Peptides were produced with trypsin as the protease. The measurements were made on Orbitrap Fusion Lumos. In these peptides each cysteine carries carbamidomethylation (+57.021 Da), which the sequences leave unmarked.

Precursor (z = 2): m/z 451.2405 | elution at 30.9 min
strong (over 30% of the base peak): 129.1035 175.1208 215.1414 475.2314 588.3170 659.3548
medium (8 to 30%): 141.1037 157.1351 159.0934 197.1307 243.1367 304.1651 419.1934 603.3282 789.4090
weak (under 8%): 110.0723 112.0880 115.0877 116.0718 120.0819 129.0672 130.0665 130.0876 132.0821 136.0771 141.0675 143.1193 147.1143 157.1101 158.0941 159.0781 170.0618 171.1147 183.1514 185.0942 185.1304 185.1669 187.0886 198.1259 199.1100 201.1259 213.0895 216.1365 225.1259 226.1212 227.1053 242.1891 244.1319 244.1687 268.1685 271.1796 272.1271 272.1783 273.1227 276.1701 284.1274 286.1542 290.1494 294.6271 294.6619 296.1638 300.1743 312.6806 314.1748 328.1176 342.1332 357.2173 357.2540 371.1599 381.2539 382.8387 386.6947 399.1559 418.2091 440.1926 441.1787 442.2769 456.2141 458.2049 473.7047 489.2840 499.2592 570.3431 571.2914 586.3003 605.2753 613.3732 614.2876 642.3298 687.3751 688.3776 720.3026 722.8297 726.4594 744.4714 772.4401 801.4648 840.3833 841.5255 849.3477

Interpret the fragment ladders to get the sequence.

Taking the precursor at m/z 451.2405 with its charge of 2+, we get a neutral mass of 900.466 Da.

y ions in order from the C-terminus, measured from water plus a proton (19.018):
y1 175.1208: +156.1030 = R
y2 290.1494: +115.0286 = D
y3 418.2091: +128.0597 = Q
y4 475.2314: +57.0223 = G
y5 588.3170: +113.0856 = L/I
y6 659.3548: +71.0378 = A
y7 772.4401: +113.0853 = L/I
Spacing between the final y ion and MH+: 129.03 = E

The b series goes from the N-terminus, and its starting value is a proton (1.007):
b2 243.1367: +242.1294 = tentatively E + L/I, or K + N, order unknown
b3 314.1748: +71.0381 = A

ELALGQDR matches; calculated mass 900.466 Da. The masses do not tell L from I, so that choice is not read from the ladders.

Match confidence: 0.99
Peaks accounted for:
- 112.09: imm R-NH3
- 143.12: internal-LG-CO
- 157.11: y(1)-H2O
- 157.14: internal-LA-CO
- 158.09: y(1)-NH3
- 171.11: internal-LG
- 175.12: y(1)
- 185.13: internal-LA
- 215.14: a(2)
- 225.13: b(2)-H2O
- 243.14: b(2)
- 273.12: y(2)-NH3
- 290.15: y(2)
- 294.66: y(5)(2+)
- 296.16: b(3)-H2O
- 314.17: b(3)
- 418.21: y(3)
- 458.20: y(4)-NH3
- 475.23: y(4)
- 571.29: y(5)-NH3
- 588.32: y(5)
- 642.33: y(6)-NH3
- 659.35: y(6)
- 772.44: y(7)
Probably co-isolated: IKDPDASKPEDWDER, 4+, precursor 450.97. Ions: b(2) 242.19, y(2) 304.17, b(3) 357.22, y(3) 419.19, y(4) 605.28, y(5) 720.30, y(6) 849.35